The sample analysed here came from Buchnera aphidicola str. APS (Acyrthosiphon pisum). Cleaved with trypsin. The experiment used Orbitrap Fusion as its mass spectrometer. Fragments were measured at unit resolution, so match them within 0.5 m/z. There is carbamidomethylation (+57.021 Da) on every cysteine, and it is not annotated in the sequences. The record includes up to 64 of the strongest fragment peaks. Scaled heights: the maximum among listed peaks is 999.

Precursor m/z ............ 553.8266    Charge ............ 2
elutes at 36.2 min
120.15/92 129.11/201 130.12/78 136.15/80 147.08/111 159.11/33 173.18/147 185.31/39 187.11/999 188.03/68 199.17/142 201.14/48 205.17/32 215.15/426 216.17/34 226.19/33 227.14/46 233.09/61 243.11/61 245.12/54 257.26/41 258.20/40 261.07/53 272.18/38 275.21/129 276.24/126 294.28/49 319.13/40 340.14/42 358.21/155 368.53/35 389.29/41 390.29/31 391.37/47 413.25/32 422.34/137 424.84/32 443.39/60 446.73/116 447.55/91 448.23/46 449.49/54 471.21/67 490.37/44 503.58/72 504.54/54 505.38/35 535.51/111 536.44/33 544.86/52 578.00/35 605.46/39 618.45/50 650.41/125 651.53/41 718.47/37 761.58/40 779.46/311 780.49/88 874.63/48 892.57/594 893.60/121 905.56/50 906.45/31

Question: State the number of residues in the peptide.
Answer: The peptide is 9 residues long.

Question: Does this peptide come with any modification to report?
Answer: None to report.

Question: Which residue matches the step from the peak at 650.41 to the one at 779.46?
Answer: With a residue mass of 129.04, glutamate (E) matches the gap of 129.05.

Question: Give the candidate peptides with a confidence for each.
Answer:
#1 TLIEDIFKK | firm

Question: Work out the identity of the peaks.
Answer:
147.08  y1
275.21  y2
422.34  y3
535.51  y4
650.41  y5
779.46  y6
892.57  y7
446.73  y7²⁺
215.15  b2
129.11  y1-H2O
257.26  y2-H2O
187.11  a2
544.86  prec-H2O²⁺
120.15  immonium F
536.44  y4 13C
651.53  y5 13C
780.49  y6 13C
893.60  y7 13C

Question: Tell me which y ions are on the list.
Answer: y1, y2, y3, y4, y5, y6 and y7.

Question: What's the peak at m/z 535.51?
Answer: That peak, m/z 535.51, is y4: the last 4 residues (IFKK), charge 1+.